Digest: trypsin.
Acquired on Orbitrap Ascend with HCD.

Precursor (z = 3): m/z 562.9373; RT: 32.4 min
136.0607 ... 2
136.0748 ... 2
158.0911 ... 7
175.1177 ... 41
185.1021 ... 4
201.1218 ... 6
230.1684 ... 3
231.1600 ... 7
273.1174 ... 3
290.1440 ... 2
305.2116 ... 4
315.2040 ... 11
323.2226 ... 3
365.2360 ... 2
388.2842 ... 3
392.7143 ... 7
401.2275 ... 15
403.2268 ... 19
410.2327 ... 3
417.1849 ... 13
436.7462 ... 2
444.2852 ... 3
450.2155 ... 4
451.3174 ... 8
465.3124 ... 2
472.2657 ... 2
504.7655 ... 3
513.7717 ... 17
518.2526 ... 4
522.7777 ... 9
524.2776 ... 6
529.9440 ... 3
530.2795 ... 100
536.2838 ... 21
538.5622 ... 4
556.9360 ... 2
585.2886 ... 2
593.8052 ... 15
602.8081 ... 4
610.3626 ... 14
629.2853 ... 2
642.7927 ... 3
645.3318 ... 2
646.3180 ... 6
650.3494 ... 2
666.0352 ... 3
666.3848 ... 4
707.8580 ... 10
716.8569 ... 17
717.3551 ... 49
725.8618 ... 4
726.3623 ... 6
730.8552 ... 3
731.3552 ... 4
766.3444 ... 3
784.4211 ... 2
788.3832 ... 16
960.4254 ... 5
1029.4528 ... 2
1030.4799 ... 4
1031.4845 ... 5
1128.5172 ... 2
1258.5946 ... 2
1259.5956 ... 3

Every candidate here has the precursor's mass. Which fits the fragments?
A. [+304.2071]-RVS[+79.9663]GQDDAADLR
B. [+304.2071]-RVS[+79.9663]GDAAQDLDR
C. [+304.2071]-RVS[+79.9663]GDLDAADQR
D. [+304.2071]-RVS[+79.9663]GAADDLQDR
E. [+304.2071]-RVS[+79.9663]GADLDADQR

B, namely [+304.2071]-RVS[+79.9663]GDAAQDLDR. Matched b and y ions by option: 5 for A, 9 for B, 5 for C, 5 for D and 4 for E.

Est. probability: 99%
Fragment matches:
  158.0911 y1-NH3
  175.1177 y1
  231.1600 b1²⁺
  273.1174 y2-NH3
  290.1440 y2
  305.2116 whole tag
  315.2040 b3-H3PO4²⁺
  401.2275 b5-H3PO4²⁺
  403.2268 y3
  436.7462 b6-H3PO4²⁺
  450.2155 b5²⁺
  472.2657 b7-H3PO4²⁺
  518.2526 y4
  530.2795 precursor-H3PO4³⁺
  556.9360 precursor-H2O³⁺
  593.8052 b9-H3PO4²⁺
  629.2853 y5-NH3
  642.7927 b9²⁺
  650.3494 b10-H3PO4²⁺
  707.8580 b11-H3PO4²⁺
  788.3832 y7
  960.4254 y9
  1029.4528 y10-H3PO4
  1128.5172 y11-H3PO4